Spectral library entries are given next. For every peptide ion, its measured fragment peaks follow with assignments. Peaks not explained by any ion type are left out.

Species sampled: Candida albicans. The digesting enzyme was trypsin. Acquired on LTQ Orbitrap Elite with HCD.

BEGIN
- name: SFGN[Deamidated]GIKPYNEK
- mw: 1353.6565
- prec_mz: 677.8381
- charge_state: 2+
102.056(36) (imm(E))
120.082(230) (imm(F))
129.103(400) (y1-18)
130.087(93) (y1-17)
136.076(44) (imm(Y))
147.114(151) (y1)
207.114(999) (a2)
230.078(35) (int GN[Deamidated]G)
235.109(201) (b2)
242.188(25) (int IK)
244.094(29) (int NE)
258.146(64) (y2-18)
261.126(23) (int PY)
276.157(41) (y2)
292.130(59) (b3)
343.163(49) (int GN[Deamidated]GI)
373.174(30) (y3-17)
375.169(44) (int PYN)
390.202(74) (y3)
464.182(34) (b5)
474.764(66) (y8^2)
504.211(50) (int PYNE)
532.279(68) (y9^2)
553.266(35) (y4)
560.789(150) (y10^2)
632.307(50) (y5-18)
633.298(50) (y5-17)
634.323(53) (y11^2)
650.318(410) (y5)
760.406(23) (y6-18)
778.415(126) (y6)
948.521(63) (y8)
1063.549(46) (y9)
1102.560(23) (y10-18)
1103.553(35) (y10-17)
1120.571(150) (y10)
END
Confidence in the match: 0.99

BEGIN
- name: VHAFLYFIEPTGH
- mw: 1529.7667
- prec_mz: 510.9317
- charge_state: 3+
102.056(78) (imm(E))
110.072(336) (imm(H))
120.082(999) (imm(F))
136.077(382) (imm(Y))
156.078(384) (y1)
195.089(59) (y2-18)
209.105(36) (int HA)
213.100(285) (y2)
215.140(63) (int IE-28)
233.166(73) (int FL-28)
237.136(119) (b2)
243.136(38) (int IE)
261.160(45) (int FL)
308.173(168) (b3)
314.147(105) (y3)
356.173(33) (int HAF)
393.191(38) (y4-18)
411.201(315) (y4)
427.249(33) (a4)
455.241(112) (b4)
469.256(40) (int HAFL)
522.234(191) (y5-18)
540.246(41) (y5)
540.334(43) (a5)
568.327(144) (b5)
703.398(43) (a6)
731.391(157) (b6)
878.460(59) (b7)
END
Confidence in the match: 0.99

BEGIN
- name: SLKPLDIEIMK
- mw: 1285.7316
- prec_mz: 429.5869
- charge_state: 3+
102.056(98) (imm(E))
104.054(119) (imm(M))
129.103(999) (y1-18)
130.087(229) (y1-17)
147.114(430) (y1)
173.129(621) (a2)
183.114(57) (b2-18)
201.124(266) (b2)
261.125(128) (y2-17)
278.155(270) (y2)
326.173(199) (int PLD)
358.163(62) (int DIE)
374.211(51) (y3-17)
391.240(102) (y3)
454.269(127) (int KPLD)
502.272(68) (y4-18)
654.385(129) (b6)
958.535(45) (y8)
END
Confidence in the match: 0.99

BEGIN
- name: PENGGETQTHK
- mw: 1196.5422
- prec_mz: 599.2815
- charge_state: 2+
101.072(72) (imm(Q))
102.056(138) (imm(E))
110.072(501) (imm(H))
129.103(262) (y1-18)
130.087(120) (y1-17)
147.114(311) (y1)
199.109(999) (a2)
226.083(51) (int EN-18)
227.104(639) (b2)
239.115(110) (int TH)
244.095(54) (int EN)
266.164(190) (y2-18)
284.173(276) (y2)
341.148(177) (b3)
385.223(219) (y3)
398.170(75) (b4)
541.756(164) (y10-18^2)
590.272(142) (precursor-18^2)
590.772(190) (precursor-17^2)
614.333(147) (y5)
743.378(53) (y6)
839.401(80) (y8-18)
857.417(295) (y8)
953.447(99) (y9-18)
971.461(579) (y9)
1082.495(130) (y10-18)
1100.503(285) (y10)
END
Confidence in the match: 0.99

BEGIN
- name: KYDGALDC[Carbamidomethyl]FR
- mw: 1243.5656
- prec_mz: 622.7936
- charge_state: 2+
101.108(173) (a1)
112.088(140) (imm(R-17))
120.082(172) (imm(F))
133.044(82) (imm(C(cam)))
136.077(378) (imm(Y))
158.093(142) (y1-17)
175.120(562) (y1)
244.094(96) (int DGA)
274.158(128) (b2-18)
292.166(98) (b2)
407.195(94) (b3)
482.222(481) (y3)
597.248(150) (y4)
614.280(79) (precursor-17^2)
710.333(245) (y5)
838.392(942) (y7)
953.420(999) (y8)
1116.484(902) (y9)
END
Confidence in the match: 0.99